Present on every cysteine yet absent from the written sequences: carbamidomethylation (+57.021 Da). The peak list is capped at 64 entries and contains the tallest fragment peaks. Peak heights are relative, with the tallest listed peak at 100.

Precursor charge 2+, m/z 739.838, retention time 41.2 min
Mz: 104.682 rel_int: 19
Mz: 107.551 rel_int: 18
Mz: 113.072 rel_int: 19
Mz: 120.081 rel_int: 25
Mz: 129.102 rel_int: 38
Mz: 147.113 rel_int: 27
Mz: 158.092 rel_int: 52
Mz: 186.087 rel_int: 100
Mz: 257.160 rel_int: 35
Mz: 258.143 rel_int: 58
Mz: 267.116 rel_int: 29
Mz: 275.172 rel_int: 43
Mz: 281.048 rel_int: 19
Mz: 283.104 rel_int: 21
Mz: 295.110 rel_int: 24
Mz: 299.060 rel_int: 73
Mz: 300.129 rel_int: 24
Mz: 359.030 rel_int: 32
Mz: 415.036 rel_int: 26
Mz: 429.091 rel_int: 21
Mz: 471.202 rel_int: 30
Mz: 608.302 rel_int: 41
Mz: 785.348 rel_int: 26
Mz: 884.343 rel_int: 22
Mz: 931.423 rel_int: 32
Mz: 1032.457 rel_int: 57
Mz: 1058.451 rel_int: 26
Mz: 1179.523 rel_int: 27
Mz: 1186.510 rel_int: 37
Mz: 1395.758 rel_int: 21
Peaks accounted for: 147.113 y1 +K, 275.172 y2 +Q, 608.302 y5 +FAD, 931.423 y8 +GEH, 1032.457 y9 +T, 1179.523 y10 +F, 186.087 b2 +NA, 300.129 b3 +N, 129.102 y1-H2O, 257.160 y2-H2O, 258.143 y2-NH3, 283.104 b3-NH3, 1186.510 b11-H2O, 158.092 a2, 120.081 immonium F
Call: NANFTGEHFADQK (99%)
PTMs: none
Theoretical neutral mass: 1477.6586 Da
Intensity explained: 60%
Cleavages seen: 7 of 12
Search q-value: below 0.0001
Order not shown by the fragments: N1-A2, G6-H8, F9-D11

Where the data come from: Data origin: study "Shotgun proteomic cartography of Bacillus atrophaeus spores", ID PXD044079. Species: Bacillus atrophaeus ATCC 9372. Sample details: strain: ATCC 9372; material: spores; extract: SDS-PAGE single band, trypsin digest. Digestion: trypsin. Note that the instrument was Q Exactive HF.